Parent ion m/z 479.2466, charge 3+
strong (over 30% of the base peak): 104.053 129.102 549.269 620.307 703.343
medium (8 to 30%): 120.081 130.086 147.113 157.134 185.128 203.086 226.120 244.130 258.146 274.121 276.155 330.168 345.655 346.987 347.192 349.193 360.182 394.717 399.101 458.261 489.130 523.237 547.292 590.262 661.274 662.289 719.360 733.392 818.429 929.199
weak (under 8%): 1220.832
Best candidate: MNKSELIAAMAEK (99%)
Formula: C60H106N16O20S2 | Monoisotopic mass: 1434.7211 Da | Matched intensity: 69% | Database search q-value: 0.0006 | Protein's organism: Eubacterium maltosivorans | Residues whose order the peaks leave open: M1-E5, A9-M10
Fragment matches: 104.053 imm M | 129.102 y1-H2O | 130.086 y1-NH3 | 147.113 y1 | 157.134 internal-IA-CO | 185.128 internal-IA | 203.086 internal-AM | 258.146 y2-H2O | 274.121 internal-AAM | 276.155 y2 | 330.168 y3-NH3 | 347.192 y3 | 458.261 internal-KSEL | 549.269 y5 | 590.262 b5 | 620.307 y6 | 703.343 b6 | 733.392 y7

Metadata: organism=Eubacterium maltosivorans. Conditions of this sample: material: cells; medium: basal medium with 2.5 g/L peptone and 2.5 g/L yeast extract; treatment: carnitine; dose: 20 mM; time: late exponential phase. The sample was digested using trypsin. For these measurements the instrument was Orbitrap Exploris 480 and fragmentation was done by HCD.